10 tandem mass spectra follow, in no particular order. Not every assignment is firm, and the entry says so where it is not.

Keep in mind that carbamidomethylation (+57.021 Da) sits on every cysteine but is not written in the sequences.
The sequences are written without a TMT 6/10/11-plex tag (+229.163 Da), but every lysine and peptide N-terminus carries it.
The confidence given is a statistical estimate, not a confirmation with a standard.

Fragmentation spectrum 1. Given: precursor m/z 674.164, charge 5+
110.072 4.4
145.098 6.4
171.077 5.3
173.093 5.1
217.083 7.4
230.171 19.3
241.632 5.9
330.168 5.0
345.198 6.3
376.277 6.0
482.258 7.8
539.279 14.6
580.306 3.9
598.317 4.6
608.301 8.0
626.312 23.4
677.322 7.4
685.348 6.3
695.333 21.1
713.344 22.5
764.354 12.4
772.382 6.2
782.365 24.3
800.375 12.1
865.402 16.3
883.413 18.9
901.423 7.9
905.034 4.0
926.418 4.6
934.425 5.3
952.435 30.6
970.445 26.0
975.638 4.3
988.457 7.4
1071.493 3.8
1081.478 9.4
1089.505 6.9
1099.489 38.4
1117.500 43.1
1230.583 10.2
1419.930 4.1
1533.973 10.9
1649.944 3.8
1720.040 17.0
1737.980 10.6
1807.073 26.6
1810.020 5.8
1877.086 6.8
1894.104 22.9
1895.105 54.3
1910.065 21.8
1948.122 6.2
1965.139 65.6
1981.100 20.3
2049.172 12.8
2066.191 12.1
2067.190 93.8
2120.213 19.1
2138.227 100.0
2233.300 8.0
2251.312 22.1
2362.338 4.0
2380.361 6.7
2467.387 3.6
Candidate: DHGSSSTSELATASSGENSKNQKK [very strong]
Mods: only the fixed ones | Protein: Zinc finger CCCH domain-containing protein 6 (ZC3H6, P61129)
Interpreted peaks:
110.072 4.4 (immonium H)
145.098 6.4 (internal AT-CO)
171.077 5.3 (?)
173.093 5.1 (internal AT)
217.083 7.4 (internal SE)
230.171 19.3 (whole tag)
241.632 5.9 (b2^2+)
330.168 5.0 (internal SEL)
345.198 6.3 (b1)
376.277 6.0 (y1)
482.258 7.8 (b2)
539.279 14.6 (b3)
580.306 3.9 (?)
598.317 4.6 (a4)
608.301 8.0 (b4-H2O)
626.312 23.4 (b4)
677.322 7.4 (?)
685.348 6.3 (a5)
695.333 21.1 (b5-H2O)
713.344 22.5 (b5)
764.354 12.4 (?)
772.382 6.2 (a6)
782.365 24.3 (b6-H2O)
800.375 12.1 (b6)
865.402 16.3 (?)
883.413 18.9 (b7-H2O)
901.423 7.9 (b7)
905.034 4.0 (?)
926.418 4.6 (?)
934.425 5.3 (?)
952.435 30.6 (?)
970.445 26.0 (b8-H2O)
975.638 4.3 (y4)
988.457 7.4 (b8)
1071.493 3.8 (?)
1081.478 9.4 (?)
1089.505 6.9 (a9)
1099.489 38.4 (b9-H2O)
1117.500 43.1 (b9)
1230.583 10.2 (b10)
1419.930 4.1 (y6)
1533.973 10.9 (y7)
1649.944 3.8 (?)
1720.040 17.0 (y9)
1737.980 10.6 (?)
1807.073 26.6 (y10)
1810.020 5.8 (?)
1877.086 6.8 (y11-NH3)
1894.104 22.9 (y11)
1895.105 54.3 (?)
1910.065 21.8 (?)
1948.122 6.2 (y12-NH3)
1965.139 65.6 (y12)
1981.100 20.3 (?)
2049.172 12.8 (y13-NH3)
2066.191 12.1 (y13)
2067.190 93.8 (?)
2120.213 19.1 (y14-NH3)
2138.227 100.0 (?)
2233.300 8.0 (y15-NH3)
2251.312 22.1 (?)
2362.338 4.0 (y16-NH3)
2380.361 6.7 (?)
2467.387 3.6 (?)

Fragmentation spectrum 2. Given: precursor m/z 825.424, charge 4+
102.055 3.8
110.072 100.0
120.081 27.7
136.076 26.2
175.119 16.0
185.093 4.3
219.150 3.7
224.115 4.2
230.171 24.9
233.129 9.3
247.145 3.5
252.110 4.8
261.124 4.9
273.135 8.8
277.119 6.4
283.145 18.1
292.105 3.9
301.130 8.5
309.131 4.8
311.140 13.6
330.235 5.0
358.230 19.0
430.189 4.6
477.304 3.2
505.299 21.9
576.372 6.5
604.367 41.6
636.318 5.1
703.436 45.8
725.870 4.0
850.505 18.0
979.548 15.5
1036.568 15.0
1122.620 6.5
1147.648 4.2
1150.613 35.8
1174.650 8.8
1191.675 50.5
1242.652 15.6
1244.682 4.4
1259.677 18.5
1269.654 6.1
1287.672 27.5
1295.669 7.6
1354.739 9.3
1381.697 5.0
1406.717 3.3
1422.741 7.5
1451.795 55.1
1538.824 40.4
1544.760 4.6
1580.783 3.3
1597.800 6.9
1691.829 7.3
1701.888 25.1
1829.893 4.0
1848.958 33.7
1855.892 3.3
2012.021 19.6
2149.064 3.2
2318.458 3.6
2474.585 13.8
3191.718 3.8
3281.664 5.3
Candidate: QFVVFEGNHYFYSPYPTKTQTMR [very strong]
Mods: only the fixed ones | Protein: Dolichyl-diphosphooligosaccharide--protein glycosyltransferase subunit 1 (RPN1, P04843)
Interpreted peaks:
102.055 3.8 (immonium E)
110.072 100.0 (immonium H)
120.081 27.7 (immonium F)
136.076 26.2 (immonium Y)
175.119 16.0 (y1)
185.093 4.3 (internal SP)
219.150 3.7 (internal FV-CO)
224.115 4.2 (internal NH-CO)
230.171 24.9 (whole tag)
233.129 9.3 (internal PY-CO)
247.145 3.5 (internal FV)
252.110 4.8 (internal NH)
261.124 4.9 (internal PY)
273.135 8.8 (internal HY-CO)
277.119 6.4 (internal FE)
283.145 18.1 (internal YF-CO)
292.105 3.9 (?)
301.130 8.5 (internal HY)
309.131 4.8 (internal GNH)
311.140 13.6 (internal YF)
330.235 5.0 (a1)
358.230 19.0 (b1)
430.189 4.6 (?)
477.304 3.2 (a2)
505.299 21.9 (b2)
576.372 6.5 (a3)
604.367 41.6 (b3)
636.318 5.1 (y5)
703.436 45.8 (b4)
725.870 4.0 (b10^2+)
850.505 18.0 (b5)
979.548 15.5 (b6)
1036.568 15.0 (b7)
1122.620 6.5 (a8)
1147.648 4.2 (?)
1150.613 35.8 (b8)
1174.650 8.8 (y8-NH3)
1191.675 50.5 (y8)
1242.652 15.6 (?)
1244.682 4.4 (?)
1259.677 18.5 (a9)
1269.654 6.1 (b9-H2O)
1287.672 27.5 (b9)
1295.669 7.6 (?)
1354.739 9.3 (y9)
1381.697 5.0 (?)
1406.717 3.3 (?)
1422.741 7.5 (?)
1451.795 55.1 (y10)
1538.824 40.4 (y11)
1544.760 4.6 (?)
1580.783 3.3 (b11-NH3)
1597.800 6.9 (b11)
1691.829 7.3 (?)
1701.888 25.1 (y12)
1829.893 4.0 (b13-H2O)
1848.958 33.7 (y13)
1855.892 3.3 (?)
2012.021 19.6 (y14)
2149.064 3.2 (y15)
2318.458 3.6 (?)
2474.585 13.8 (?)
3191.718 3.8 (?)
3281.664 5.3 (?)

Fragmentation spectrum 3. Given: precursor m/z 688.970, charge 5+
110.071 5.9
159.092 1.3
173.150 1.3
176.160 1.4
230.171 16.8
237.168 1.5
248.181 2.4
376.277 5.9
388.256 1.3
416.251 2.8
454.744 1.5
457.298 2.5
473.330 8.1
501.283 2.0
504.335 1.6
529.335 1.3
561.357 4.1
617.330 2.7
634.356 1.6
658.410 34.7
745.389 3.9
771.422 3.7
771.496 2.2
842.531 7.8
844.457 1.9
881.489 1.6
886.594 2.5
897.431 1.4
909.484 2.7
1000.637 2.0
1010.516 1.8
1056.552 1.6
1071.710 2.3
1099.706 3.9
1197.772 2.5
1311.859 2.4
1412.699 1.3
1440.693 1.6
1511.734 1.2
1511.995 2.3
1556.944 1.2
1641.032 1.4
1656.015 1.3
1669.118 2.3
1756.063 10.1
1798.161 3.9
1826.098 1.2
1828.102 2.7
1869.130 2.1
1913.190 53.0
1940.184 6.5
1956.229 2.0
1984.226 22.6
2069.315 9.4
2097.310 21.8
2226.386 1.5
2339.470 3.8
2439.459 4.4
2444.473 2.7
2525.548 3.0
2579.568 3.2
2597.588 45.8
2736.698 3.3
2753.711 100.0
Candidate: unassigned

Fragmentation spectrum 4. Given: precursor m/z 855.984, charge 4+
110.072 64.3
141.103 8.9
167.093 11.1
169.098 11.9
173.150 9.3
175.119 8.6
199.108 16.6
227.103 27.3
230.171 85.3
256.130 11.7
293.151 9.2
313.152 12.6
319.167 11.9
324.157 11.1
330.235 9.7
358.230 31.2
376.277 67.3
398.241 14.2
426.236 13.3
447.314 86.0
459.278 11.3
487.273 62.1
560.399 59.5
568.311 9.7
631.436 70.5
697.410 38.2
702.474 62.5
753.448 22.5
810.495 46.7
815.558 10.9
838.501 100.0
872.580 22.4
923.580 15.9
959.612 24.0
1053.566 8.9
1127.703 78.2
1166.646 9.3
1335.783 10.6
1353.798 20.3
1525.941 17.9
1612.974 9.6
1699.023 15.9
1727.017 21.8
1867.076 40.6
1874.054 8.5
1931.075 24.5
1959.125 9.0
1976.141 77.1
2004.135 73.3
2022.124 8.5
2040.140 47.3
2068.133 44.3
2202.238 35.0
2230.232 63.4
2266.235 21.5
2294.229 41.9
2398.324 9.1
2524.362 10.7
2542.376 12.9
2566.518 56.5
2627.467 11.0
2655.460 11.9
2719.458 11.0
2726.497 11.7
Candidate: QEPLLIGSTKSNM[Oxidation]GHPEPASGLAALAK [very strong]
Mods: oxidation on M13 | Protein: Fatty acid synthase (FASN, P49327)
Interpreted peaks:
110.072 64.3 (immonium H)
141.103 8.9 (internal PA-CO)
167.093 11.1 (?)
169.098 11.9 (internal PA)
173.150 9.3 (?)
175.119 8.6 (?)
199.108 16.6 (internal EP-CO)
227.103 27.3 (internal EP)
230.171 85.3 (whole tag)
256.130 11.7 (internal PAS)
293.151 9.2 (?)
313.152 12.6 (internal PASG)
319.167 11.9 (?)
324.157 11.1 (internal PEP)
330.235 9.7 (a1)
358.230 31.2 (b1)
376.277 67.3 (y1)
398.241 14.2 (?)
426.236 13.3 (internal PASGL)
447.314 86.0 (y2)
459.278 11.3 (a2)
487.273 62.1 (b2)
560.399 59.5 (y3)
568.311 9.7 (?)
631.436 70.5 (y4)
697.410 38.2 (b4)
702.474 62.5 (y5)
753.448 22.5 (?)
810.495 46.7 (b5)
815.558 10.9 (y6)
838.501 100.0 (?)
872.580 22.4 (y7)
923.580 15.9 (b6)
959.612 24.0 (y8)
1053.566 8.9 (?)
1127.703 78.2 (y10)
1166.646 9.3 (?)
1335.783 10.6 (y12-H2O)
1353.798 20.3 (y12)
1525.941 17.9 (b10)
1612.974 9.6 (b11)
1699.023 15.9 (a12)
1727.017 21.8 (b12)
1867.076 40.6 (b14-CH4SO)
1874.054 8.5 (b13)
1931.075 24.5 (b14)
1959.125 9.0 (?)
1976.141 77.1 (?)
2004.135 73.3 (b15-CH4SO)
2022.124 8.5 (?)
2040.140 47.3 (a15)
2068.133 44.3 (b15)
2202.238 35.0 (?)
2230.232 63.4 (b17-CH4SO)
2266.235 21.5 (a17)
2294.229 41.9 (b17)
2398.324 9.1 (b19-CH4SO)
2524.362 10.7 (?)
2542.376 12.9 (b21-CH4SO)
2566.518 56.5 (?)
2627.467 11.0 (?)
2655.460 11.9 (b22-CH4SO)
2719.458 11.0 (b22)
2726.497 11.7 (b23-CH4SO)

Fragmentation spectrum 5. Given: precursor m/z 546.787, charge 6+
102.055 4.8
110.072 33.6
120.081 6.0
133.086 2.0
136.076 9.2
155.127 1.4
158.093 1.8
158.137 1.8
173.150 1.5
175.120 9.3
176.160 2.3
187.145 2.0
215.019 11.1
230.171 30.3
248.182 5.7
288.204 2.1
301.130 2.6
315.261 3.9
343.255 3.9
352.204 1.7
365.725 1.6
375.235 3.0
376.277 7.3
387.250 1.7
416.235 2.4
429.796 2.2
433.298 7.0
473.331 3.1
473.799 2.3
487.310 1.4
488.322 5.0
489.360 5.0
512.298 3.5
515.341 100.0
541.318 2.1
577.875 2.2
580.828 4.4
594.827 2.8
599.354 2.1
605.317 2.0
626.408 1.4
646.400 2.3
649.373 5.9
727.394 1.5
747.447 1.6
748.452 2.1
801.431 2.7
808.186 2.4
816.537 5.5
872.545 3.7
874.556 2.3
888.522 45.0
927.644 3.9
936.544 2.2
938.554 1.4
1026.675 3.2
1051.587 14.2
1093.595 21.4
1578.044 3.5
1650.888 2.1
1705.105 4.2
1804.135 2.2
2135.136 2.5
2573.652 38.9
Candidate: not identified

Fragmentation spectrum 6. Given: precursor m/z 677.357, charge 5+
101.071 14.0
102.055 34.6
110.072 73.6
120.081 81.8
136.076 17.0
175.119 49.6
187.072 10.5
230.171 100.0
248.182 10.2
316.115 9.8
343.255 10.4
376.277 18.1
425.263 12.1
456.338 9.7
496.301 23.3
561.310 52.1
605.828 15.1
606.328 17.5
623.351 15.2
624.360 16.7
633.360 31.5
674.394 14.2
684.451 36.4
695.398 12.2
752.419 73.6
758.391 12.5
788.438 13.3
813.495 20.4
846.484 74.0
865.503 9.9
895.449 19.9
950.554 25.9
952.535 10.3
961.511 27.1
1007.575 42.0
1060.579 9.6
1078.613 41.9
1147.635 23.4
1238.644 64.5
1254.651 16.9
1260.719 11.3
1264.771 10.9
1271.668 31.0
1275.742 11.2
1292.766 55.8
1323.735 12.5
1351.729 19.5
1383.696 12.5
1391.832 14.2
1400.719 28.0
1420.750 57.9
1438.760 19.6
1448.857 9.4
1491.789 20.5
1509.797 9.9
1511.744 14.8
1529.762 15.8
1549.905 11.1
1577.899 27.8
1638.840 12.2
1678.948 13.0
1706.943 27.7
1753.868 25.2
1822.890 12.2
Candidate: no peptide assigned

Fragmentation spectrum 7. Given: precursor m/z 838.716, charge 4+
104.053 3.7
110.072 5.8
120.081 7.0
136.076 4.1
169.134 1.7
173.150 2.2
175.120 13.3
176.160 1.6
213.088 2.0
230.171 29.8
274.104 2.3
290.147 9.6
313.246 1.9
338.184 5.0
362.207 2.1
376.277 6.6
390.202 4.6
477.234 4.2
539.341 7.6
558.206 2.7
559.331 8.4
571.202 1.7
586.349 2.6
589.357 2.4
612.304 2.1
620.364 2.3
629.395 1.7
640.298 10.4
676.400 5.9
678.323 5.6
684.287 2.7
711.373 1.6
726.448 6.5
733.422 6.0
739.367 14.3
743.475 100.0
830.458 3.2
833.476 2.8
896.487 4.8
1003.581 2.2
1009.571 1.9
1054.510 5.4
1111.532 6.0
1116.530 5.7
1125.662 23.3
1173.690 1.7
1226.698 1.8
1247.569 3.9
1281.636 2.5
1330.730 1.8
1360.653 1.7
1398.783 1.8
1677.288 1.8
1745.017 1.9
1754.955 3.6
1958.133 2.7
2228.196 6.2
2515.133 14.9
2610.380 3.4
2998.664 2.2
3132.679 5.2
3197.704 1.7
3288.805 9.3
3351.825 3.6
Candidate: no confident match

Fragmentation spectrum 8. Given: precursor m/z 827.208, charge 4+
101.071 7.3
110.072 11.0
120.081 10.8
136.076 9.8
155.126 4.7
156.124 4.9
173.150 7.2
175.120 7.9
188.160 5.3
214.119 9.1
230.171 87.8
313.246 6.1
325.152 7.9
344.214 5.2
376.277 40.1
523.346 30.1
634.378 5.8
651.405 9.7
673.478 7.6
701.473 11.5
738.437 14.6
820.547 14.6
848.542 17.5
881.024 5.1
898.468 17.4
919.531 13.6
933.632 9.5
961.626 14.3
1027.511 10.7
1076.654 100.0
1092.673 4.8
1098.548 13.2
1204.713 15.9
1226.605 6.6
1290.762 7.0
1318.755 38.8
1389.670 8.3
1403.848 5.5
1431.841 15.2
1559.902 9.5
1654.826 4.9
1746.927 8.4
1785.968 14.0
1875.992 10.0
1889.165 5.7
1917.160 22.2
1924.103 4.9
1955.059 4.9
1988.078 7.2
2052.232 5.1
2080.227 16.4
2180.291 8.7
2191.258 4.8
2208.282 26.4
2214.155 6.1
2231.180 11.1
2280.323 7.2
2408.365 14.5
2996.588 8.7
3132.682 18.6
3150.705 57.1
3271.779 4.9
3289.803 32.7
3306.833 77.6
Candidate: NKFLDQNLQKYQAECSQFK [very strong]
Mods: only the fixed ones | Protein: Desmoplakin (DSP, P15924)
Interpreted peaks:
101.071 7.3 (immonium Q)
110.072 11.0 (?)
120.081 10.8 (immonium F)
136.076 9.8 (immonium Y)
155.126 4.7 (?)
156.124 4.9 (?)
173.150 7.2 (?)
175.120 7.9 (?)
188.160 5.3 (?)
214.119 9.1 (?)
230.171 87.8 (whole tag)
313.246 6.1 (?)
325.152 7.9 (?)
344.214 5.2 (b1)
376.277 40.1 (y1)
523.346 30.1 (y2)
634.378 5.8 (y3-NH3)
651.405 9.7 (y3)
673.478 7.6 (a2)
701.473 11.5 (b2)
738.437 14.6 (y4)
820.547 14.6 (a3)
848.542 17.5 (b3)
881.024 5.1 (?)
898.468 17.4 (y5)
919.531 13.6 (?)
933.632 9.5 (a4)
961.626 14.3 (b4)
1027.511 10.7 (y6)
1076.654 100.0 (b5)
1092.673 4.8 (?)
1098.548 13.2 (y7)
1204.713 15.9 (b6)
1226.605 6.6 (y8)
1290.762 7.0 (a7)
1318.755 38.8 (b7)
1389.670 8.3 (y9)
1403.848 5.5 (a8)
1431.841 15.2 (b8)
1559.902 9.5 (b9)
1654.826 4.9 (?)
1746.927 8.4 (y10)
1785.968 14.0 (?)
1875.992 10.0 (?)
1889.165 5.7 (a10)
1917.160 22.2 (b10)
1924.103 4.9 (?)
1955.059 4.9 (?)
1988.078 7.2 (y12)
2052.232 5.1 (a11)
2080.227 16.4 (b11)
2180.291 8.7 (a12)
2191.258 4.8 (b12-NH3)
2208.282 26.4 (b12)
2214.155 6.1 (?)
2231.180 11.1 (?)
2280.323 7.2 (?)
2408.365 14.5 (b14)
2996.588 8.7 (?)
3132.682 18.6 (?)
3150.705 57.1 (?)
3271.779 4.9 (?)
3289.803 32.7 (?)
3306.833 77.6 (?)

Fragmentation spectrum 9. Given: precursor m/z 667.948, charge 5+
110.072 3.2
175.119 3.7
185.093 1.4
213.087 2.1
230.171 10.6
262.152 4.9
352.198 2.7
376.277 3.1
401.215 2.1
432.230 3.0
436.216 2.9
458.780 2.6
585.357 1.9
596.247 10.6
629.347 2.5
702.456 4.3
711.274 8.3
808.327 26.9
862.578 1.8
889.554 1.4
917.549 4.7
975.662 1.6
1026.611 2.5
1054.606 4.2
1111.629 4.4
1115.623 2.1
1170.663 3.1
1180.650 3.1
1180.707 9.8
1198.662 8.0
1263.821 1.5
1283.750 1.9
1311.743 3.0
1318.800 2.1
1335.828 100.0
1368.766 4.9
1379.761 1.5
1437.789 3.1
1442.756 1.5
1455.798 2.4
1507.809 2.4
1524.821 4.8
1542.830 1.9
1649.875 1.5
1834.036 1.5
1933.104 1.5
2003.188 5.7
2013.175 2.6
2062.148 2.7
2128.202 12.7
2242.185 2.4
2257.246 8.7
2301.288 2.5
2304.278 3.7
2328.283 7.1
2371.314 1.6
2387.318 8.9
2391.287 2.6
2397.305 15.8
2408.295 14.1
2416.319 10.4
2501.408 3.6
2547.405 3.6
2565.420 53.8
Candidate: SDQKHGSLGSSIKDEASLPDCSSSR [very strong]
Mods: only the fixed ones | Protein: Myocardin-related transcription factor B (MRTFB, Q9ULH7)
Interpreted peaks:
110.072 3.2 (immonium H)
175.119 3.7 (y1)
185.093 1.4 (?)
213.087 2.1 (?)
230.171 10.6 (whole tag)
262.152 4.9 (y2)
352.198 2.7 (?)
376.277 3.1 (?)
401.215 2.1 (?)
432.230 3.0 (b2)
436.216 2.9 (y4)
458.780 2.6 (?)
585.357 1.9 (?)
596.247 10.6 (y5)
629.347 2.5 (?)
702.456 4.3 (?)
711.274 8.3 (y6)
808.327 26.9 (y7)
862.578 1.8 (?)
889.554 1.4 (a4)
917.549 4.7 (b4)
975.662 1.6 (?)
1026.611 2.5 (a5)
1054.606 4.2 (b5)
1111.629 4.4 (b6)
1115.623 2.1 (?)
1170.663 3.1 (a7)
1180.650 3.1 (b7-H2O)
1180.707 9.8 (?)
1198.662 8.0 (b7)
1263.821 1.5 (?)
1283.750 1.9 (a8)
1311.743 3.0 (b8)
1318.800 2.1 (?)
1335.828 100.0 (?)
1368.766 4.9 (b9)
1379.761 1.5 (?)
1437.789 3.1 (b10-H2O)
1442.756 1.5 (?)
1455.798 2.4 (b10)
1507.809 2.4 (?)
1524.821 4.8 (b11-H2O)
1542.830 1.9 (b11)
1649.875 1.5 (?)
1834.036 1.5 (?)
1933.104 1.5 (?)
2003.188 5.7 (?)
2013.175 2.6 (b13)
2062.148 2.7 (?)
2128.202 12.7 (b14)
2242.185 2.4 (?)
2257.246 8.7 (b15)
2301.288 2.5 (?)
2304.278 3.7 (?)
2328.283 7.1 (b16)
2371.314 1.6 (?)
2387.318 8.9 (?)
2391.287 2.6 (?)
2397.305 15.8 (b17-H2O)
2408.295 14.1 (?)
2416.319 10.4 (?)
2501.408 3.6 (?)
2547.405 3.6 (?)
2565.420 53.8 (?)

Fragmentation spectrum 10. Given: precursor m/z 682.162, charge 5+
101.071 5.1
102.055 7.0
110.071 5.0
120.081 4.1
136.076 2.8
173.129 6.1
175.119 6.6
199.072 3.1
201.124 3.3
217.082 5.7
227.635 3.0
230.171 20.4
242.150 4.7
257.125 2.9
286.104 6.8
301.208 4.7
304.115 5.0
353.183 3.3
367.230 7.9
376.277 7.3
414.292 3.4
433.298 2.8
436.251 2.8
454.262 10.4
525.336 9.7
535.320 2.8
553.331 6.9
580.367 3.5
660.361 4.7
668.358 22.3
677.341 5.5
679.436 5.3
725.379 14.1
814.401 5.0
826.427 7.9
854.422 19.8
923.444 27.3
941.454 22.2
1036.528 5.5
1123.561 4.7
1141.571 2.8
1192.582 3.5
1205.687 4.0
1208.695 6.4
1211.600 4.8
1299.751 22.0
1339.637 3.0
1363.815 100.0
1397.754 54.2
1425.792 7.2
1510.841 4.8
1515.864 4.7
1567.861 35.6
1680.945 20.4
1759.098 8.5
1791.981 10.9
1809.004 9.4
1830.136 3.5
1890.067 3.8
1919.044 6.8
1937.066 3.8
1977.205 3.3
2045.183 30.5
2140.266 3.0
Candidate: HSVDGESLSSELQQLGLPKEHAASLCR [very strong]
Mods: only the fixed ones | Protein: COMM domain-containing protein 4 (COMMD4, Q9H0A8)
Interpreted peaks:
101.071 5.1 (immonium Q)
102.055 7.0 (immonium E)
110.071 5.0 (immonium H)
120.081 4.1 (?)
136.076 2.8 (?)
173.129 6.1 (internal SL-CO)
175.119 6.6 (y1)
199.072 3.1 (internal ES-H2O)
201.124 3.3 (internal SL)
217.082 5.7 (internal ES)
227.635 3.0 (b2^2+)
230.171 20.4 (whole tag)
242.150 4.7 (internal LQ)
257.125 2.9 (internal QQ)
286.104 6.8 (internal SSE-H2O)
301.208 4.7 (?)
304.115 5.0 (internal SSE)
353.183 3.3 (?)
367.230 7.9 (b1)
376.277 7.3 (?)
414.292 3.4 (?)
433.298 2.8 (?)
436.251 2.8 (b2-H2O)
454.262 10.4 (b2)
525.336 9.7 (a3)
535.320 2.8 (b3-H2O)
553.331 6.9 (b3)
580.367 3.5 (?)
660.361 4.7 (?)
668.358 22.3 (b4)
677.341 5.5 (y6)
679.436 5.3 (?)
725.379 14.1 (b5)
814.401 5.0 (y7)
826.427 7.9 (a6)
854.422 19.8 (b6)
923.444 27.3 (b7-H2O)
941.454 22.2 (b7)
1036.528 5.5 (b8-H2O)
1123.561 4.7 (b9-H2O)
1141.571 2.8 (b9)
1192.582 3.5 (?)
1205.687 4.0 (?)
1208.695 6.4 (?)
1211.600 4.8 (?)
1299.751 22.0 (?)
1339.637 3.0 (b11-H2O)
1363.815 100.0 (?)
1397.754 54.2 (y10)
1425.792 7.2 (?)
1510.841 4.8 (y11)
1515.864 4.7 (?)
1567.861 35.6 (y12)
1680.945 20.4 (y13)
1759.098 8.5 (?)
1791.981 10.9 (y14-NH3)
1809.004 9.4 (y14)
1830.136 3.5 (?)
1890.067 3.8 (?)
1919.044 6.8 (y15-H2O)
1937.066 3.8 (y15)
1977.205 3.3 (?)
2045.183 30.5 (?)
2140.266 3.0 (?)

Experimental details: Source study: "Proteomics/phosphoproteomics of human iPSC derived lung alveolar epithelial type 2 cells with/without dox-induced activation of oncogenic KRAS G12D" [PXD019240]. Sample origin: Homo sapiens. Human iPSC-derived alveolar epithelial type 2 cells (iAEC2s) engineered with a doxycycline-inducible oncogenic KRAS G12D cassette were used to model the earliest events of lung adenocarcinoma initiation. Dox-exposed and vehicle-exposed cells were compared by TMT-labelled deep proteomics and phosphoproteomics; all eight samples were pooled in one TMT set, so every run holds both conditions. Proteins were subjected to digestion with trypsin. Spectrometer: Q Exactive HF-X. Fragment peaks have been charge-reduced to 1+ wherever their charge could be determined.